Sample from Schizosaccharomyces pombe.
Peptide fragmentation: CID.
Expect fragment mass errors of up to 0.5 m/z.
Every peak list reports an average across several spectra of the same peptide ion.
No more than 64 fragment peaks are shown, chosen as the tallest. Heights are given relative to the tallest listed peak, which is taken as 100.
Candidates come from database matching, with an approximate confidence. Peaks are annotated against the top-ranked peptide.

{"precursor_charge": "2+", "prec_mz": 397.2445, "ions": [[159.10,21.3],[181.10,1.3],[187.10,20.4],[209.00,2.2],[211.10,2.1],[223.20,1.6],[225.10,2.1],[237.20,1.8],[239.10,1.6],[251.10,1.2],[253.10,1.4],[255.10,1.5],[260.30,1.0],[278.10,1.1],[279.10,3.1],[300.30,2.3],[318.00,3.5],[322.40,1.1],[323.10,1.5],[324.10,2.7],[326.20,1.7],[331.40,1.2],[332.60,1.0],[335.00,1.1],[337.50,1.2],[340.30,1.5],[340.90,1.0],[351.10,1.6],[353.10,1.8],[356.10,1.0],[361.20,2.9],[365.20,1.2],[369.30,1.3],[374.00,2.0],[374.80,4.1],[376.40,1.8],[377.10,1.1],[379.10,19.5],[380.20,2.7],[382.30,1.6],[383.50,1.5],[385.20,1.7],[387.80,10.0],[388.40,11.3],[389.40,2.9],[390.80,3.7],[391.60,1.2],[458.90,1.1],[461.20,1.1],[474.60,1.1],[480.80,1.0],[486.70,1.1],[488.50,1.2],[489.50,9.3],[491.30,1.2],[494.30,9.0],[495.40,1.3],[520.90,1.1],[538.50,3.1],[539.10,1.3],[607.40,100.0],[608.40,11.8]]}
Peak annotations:
159.10	a2
187.10	b2
300.30	b3
388.40	p-H2O++
494.30	y4
495.40	y4 13C
607.40	y5
608.40	y5 13C
Interpretation: SVLSFLK
Confidence: very low, 30%
Close rivals: SVLSFIK, very low, 30%